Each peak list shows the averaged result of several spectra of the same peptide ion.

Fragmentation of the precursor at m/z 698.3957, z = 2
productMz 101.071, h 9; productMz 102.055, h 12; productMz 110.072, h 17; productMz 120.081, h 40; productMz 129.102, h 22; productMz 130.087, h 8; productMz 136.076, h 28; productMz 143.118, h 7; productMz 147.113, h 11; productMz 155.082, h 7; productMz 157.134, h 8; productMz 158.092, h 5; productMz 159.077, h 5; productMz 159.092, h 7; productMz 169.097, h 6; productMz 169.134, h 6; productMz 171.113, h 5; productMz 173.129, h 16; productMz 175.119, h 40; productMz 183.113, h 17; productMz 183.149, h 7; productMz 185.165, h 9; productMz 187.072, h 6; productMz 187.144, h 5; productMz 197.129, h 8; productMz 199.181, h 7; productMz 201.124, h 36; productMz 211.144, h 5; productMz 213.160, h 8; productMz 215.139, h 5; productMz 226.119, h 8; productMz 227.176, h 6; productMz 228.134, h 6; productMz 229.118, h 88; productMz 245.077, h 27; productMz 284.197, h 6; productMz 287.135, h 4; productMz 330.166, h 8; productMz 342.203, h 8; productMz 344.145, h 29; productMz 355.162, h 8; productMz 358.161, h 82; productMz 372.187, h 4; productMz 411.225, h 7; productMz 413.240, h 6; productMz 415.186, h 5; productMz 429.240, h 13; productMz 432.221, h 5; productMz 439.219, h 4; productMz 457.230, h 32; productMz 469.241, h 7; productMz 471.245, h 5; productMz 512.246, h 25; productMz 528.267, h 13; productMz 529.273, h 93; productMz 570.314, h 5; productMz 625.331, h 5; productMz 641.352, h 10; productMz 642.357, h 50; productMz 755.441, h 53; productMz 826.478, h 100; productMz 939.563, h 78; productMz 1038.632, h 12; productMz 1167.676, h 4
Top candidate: LDEVIALLPGAER
Certainty: near certain, 99%
Modifications: none
Molecular formula: C62H106N16O20
Monoisotopic mass: 1394.7769 Da
Order not fixed by the main ion series: L1-D2, G10-E12
Fragment ions: 102.055 immonium E, 155.082 int. PG, 158.092 y1-NH3, 175.119 y1, 183.149 int. LP-CO, 185.165 int. VI-CO, 199.181 int. LL-CO, 201.124 a2, 211.144 int. LP, 213.160 int. VI, 226.119 int. PGA, 227.176 int. LL, 229.118 b2, 245.077 int. DE, 284.197 int. VIA, 287.135 y2-NH3, 330.166 a3, 342.203 int. EVI, 344.145 int. DEV, 355.162 int. PGAE, 358.161 b3, 413.240 int. EVIA, 429.240 a4, 432.221 y4, 439.219 b4-H2O, 457.230 b4, 512.246 y5-NH3, 529.273 y5, 570.314 b5, 625.331 y6-NH3, 641.352 b6, 642.357 y6, 755.441 y7, 826.478 y8, 939.563 y9, 1038.632 y10, 1167.676 y11

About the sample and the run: The sample was obtained from Escherichia coli. The spectra were recorded with HCD fragmentation.